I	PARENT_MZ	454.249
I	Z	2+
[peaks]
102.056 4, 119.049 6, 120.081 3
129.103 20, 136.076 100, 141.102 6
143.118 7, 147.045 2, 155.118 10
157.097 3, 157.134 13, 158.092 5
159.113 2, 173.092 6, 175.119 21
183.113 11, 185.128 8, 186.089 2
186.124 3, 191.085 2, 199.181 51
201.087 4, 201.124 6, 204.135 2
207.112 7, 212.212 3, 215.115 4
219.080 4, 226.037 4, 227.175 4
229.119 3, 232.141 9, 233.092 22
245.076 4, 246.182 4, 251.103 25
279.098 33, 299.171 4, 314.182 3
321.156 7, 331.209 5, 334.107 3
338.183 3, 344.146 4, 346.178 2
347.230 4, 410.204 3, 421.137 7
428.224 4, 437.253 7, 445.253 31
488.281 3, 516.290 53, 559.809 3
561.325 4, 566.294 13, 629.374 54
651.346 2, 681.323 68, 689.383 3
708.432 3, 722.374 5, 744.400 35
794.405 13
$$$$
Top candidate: LIDEVYR (99%)
PTMs: none
Intensity explained: 39%
Backbone bonds with an ion: 6 of 6
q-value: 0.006
Taxon: Bacillus subtilis
Measured neutral mass: 906.483 Da
Assignments: imm(E) = 102.06 | imm(Y) = 136.08 | y1-17 = 158.09 | y1 = 175.12 | a2 = 199.18 | b2 = 227.18 | y2-17 = 321.16 | y2 = 338.18 | int. DEV = 344.15 | y3 = 437.25 | y4 = 566.29 | y5 = 681.32 | y6 = 794.41

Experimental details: Species sampled: Bacillus subtilis subsp. subtilis str. 168. The sample: strain: 168. Protease: trypsin. The experiment used Q Exactive as its mass spectrometer.